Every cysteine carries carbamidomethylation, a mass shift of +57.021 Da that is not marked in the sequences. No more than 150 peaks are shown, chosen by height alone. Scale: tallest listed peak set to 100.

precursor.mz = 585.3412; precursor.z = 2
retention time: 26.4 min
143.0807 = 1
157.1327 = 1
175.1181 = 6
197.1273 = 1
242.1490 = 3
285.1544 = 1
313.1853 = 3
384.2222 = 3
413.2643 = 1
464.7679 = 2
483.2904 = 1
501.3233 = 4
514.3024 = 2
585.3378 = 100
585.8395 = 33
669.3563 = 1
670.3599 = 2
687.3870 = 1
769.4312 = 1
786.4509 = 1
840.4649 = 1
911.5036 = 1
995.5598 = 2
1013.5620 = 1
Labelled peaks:
- b2, 143.08
- y1, 175.12
- b3, 242.15
- b4, 313.19
- b5, 384.22
- y3-NH3, 413.26
- y9²⁺, 464.77
- b6, 483.29
- y4, 501.32
- y10²⁺, 514.30
- precursor²⁺, 585.34
- precursor²⁺ iso1, 585.84
- b8, 669.36
- y6-NH3, 670.36
- y6, 687.39
- y7-NH3, 769.43
- y7, 786.45
- y8-NH3, 840.46
- y9-NH3, 911.50
- b11, 995.56
Top hit: AAVAAVADAVRR
Conf.: secure
Modified residues: none
Molecular formula: C49H88N18O15
Monoisotopic mass: 1168.6677 Da
Precursor error: +0.2 ppm
Intensity explained: 98%
Backbone bonds with an ion: 7 of 11
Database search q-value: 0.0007
Neutral mass: 1168.668 Da
Order taken from the database: A7-D8, A9-R11

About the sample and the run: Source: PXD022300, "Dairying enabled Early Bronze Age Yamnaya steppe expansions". Proteolytic enzyme: trypsin. Acquisition instrument: Q Exactive HF.